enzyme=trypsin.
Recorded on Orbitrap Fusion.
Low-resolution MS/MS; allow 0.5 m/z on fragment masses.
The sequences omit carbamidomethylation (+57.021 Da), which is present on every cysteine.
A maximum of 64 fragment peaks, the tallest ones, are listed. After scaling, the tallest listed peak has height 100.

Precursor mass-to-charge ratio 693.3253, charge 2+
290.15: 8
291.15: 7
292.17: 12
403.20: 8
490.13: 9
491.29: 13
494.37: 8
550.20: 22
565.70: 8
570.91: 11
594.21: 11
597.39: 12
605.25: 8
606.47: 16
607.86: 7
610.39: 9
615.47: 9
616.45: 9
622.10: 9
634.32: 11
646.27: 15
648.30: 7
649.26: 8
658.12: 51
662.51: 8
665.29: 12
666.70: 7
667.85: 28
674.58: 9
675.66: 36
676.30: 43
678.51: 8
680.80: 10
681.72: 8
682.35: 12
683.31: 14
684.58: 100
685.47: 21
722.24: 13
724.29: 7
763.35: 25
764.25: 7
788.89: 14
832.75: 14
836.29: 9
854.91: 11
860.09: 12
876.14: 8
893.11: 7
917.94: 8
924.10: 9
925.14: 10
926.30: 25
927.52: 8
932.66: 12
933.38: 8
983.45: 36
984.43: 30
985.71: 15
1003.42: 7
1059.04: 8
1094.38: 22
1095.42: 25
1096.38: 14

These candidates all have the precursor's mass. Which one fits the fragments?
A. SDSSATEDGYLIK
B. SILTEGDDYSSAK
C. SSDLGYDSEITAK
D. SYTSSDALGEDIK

C, sequence SSDLGYDSEITAK.

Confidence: 0.99
Fragment assignments: 290.15 = b3, 403.20 = b4, 605.25 = b6-H2O, 606.47 = y11++, 648.30 = y6, 684.58 = prec-H2O++, 763.35 = y7, 764.25 = y7 M+1, 926.30 = y8, 983.45 = y9